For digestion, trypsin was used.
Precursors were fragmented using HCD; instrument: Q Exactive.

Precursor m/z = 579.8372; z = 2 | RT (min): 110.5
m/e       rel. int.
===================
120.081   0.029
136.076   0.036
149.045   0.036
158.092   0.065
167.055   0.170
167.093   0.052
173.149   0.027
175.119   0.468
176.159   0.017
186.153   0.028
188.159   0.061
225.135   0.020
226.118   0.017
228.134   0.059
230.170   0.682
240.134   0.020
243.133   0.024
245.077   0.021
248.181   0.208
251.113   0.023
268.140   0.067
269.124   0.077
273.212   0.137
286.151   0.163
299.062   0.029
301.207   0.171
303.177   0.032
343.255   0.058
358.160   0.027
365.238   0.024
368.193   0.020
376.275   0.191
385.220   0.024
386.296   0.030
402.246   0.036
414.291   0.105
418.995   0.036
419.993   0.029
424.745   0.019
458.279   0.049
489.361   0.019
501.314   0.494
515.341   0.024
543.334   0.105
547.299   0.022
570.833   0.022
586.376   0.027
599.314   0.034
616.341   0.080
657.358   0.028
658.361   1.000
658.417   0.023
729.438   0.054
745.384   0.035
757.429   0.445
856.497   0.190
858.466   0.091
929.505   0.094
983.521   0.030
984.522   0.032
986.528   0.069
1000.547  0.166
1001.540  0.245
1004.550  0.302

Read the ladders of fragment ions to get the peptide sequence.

For precursor m/z 579.8372 and charge 2+: neutral mass 1157.660 Da.

The y series goes from the C-terminus, and its starting value is water plus a proton (19.018):
y1 175.119: +156.101 = R
y2 303.177: +128.058 = Q
y3 402.246: +99.069 = V
y4 501.314: +99.068 = V
y5 616.341: +115.027 = D
y6 745.384: +129.043 = E
y7 858.466: +113.082 = L/I
From the last y ion to the intact peptide (MH+): 300.20 = A with the terminal +229.16

Reading the b ions from the N-terminus, with a proton (1.007) as the start:
b1 301.207: +300.200 = A with the terminal +229.16
b2 414.291: +113.084 = L/I
b3 543.334: +129.043 = E
b4 658.361: +115.027 = D
b5 757.429: +99.068 = V
b6 856.497: +99.068 = V
From the last b ion up to MH+ less water: 284.16 = a gap, perhaps Q + R

[TMT6plex]-ALEDVVQR, calculated mass 1157.661 Da, is the peptide that was matched. These steps cannot tell L from I.

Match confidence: 99%
Peak annotations: 158.092 = y1-NH3; 175.119 = y1; 228.134 = internal VQ; 230.170 = whole tag; 243.133 = internal LE; 245.077 = internal ED; 273.212 = a1; 286.151 = y2-NH3; 301.207 = b1; 303.177 = y2; 358.160 = internal LED; 385.220 = y3-NH3; 386.296 = a2; 402.246 = y3; 414.291 = b2; 501.314 = y4; 515.341 = a3; 543.334 = b3; 570.833 = precursor-H2O++; 599.314 = y5-NH3; 616.341 = y5; 658.361 = b4; 729.438 = a5; 745.384 = y6; 757.429 = b5; 856.497 = b6; 858.466 = y7